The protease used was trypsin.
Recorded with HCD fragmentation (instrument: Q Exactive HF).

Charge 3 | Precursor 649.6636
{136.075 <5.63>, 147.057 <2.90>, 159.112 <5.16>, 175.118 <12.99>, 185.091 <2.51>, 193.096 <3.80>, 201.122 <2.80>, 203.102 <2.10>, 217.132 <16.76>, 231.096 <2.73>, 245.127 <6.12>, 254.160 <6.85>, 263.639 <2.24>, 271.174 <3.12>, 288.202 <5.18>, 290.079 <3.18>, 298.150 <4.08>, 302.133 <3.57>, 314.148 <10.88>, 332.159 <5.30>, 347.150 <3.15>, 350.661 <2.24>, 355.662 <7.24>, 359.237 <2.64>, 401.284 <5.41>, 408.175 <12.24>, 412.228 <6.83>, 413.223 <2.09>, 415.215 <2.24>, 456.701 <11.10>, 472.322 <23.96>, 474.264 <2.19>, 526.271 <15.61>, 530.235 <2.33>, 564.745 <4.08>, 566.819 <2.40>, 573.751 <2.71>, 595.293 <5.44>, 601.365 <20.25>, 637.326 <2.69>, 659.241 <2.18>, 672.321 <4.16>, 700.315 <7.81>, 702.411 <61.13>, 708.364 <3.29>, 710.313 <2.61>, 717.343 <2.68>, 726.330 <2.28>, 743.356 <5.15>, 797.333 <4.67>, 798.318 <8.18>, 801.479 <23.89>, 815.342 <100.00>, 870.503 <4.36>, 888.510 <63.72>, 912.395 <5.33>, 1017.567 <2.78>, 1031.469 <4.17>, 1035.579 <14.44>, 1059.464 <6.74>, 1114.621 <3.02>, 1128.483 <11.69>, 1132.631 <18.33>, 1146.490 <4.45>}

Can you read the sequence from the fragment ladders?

Precursor neutral mass is 1945.969 Da (m/z 649.6636, charge state 3+).

Reading from the C-terminal end, the y series starts at water plus a proton (19.018):
y1 175.118: +156.100 = R
y2 288.202: +113.084 = L/I
y3 401.284: +113.082 = L/I
y4 472.322: +71.038 = A
y5 601.365: +129.043 = E
y6 702.411: +101.046 = T
y7 801.479: +99.068 = V
y8 888.510: +87.031 = S
y9 1035.579: +147.069 = F
y10 1132.631: +97.052 = P
The whole peptide (MH+) lies 814.35 above the last y ion, matching a stretch that the mass alone does not identify

Reading from the N-terminal end, the b series starts at a proton (1.007):
b2 254.160: +253.153 = a gap consistent with P + R
b4 412.228: +158.068 = a gap consistent with A + S, or G + T
b5 526.271: +114.043 = N
b6 700.315: +174.044 = C(+71.04)
b7 815.342: +115.027 = D
b8 912.395: +97.053 = P
b9 1059.464: +147.069 = F
b10 1146.490: +87.026 = S

From these steps alone: (253.153 Da)(158.068 Da)NC[+71.0371]DPFSVTEALLR. L is written for L/I.

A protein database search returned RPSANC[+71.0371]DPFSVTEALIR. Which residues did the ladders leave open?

The gap of 253.153 is RP, calculated 253.154.
The gap of 158.068 is SA, calculated 158.069.
Total: 1945.968 Da calculated, 1945.969 Da from the precursor.

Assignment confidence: 99%
Explained peaks:
y1+ 175.12
internal-PS 185.09
internal-VT 201.12
internal-TE-CO 203.10
internal-PF-CO 217.13
internal-TE 231.10
internal-PF 245.13
b2+ 254.16
b5++ 263.64
y2-NH3+ 271.17
y2+ 288.20
internal-C[+71.0371]D 290.08
internal-TEA 302.13
internal-PFS-H2O 314.15
internal-PFS 332.16
b6++ 350.66
y3+ 401.28
b7++ 408.18
b4+ 412.23
internal-TEAL 415.22
b8++ 456.70
y4+ 472.32
b5+ 526.27
b9++ 530.24
b10-H2O++ 564.75
y10++ 566.82
b10++ 573.75
y5+ 601.37
internal-PSANC[+71.0371]D 659.24
a6+ 672.32
b6+ 700.32
y6+ 702.41
b7-H2O+ 797.33
b7-NH3+ 798.32
y7+ 801.48
b7+ 815.34
y8-H2O+ 870.50
y8+ 888.51
b8+ 912.40
y9-H2O+ 1017.57
a9+ 1031.47
y9+ 1035.58
b9+ 1059.46
y10-H2O+ 1114.62
b10-H2O+ 1128.48
y10+ 1132.63
b10+ 1146.49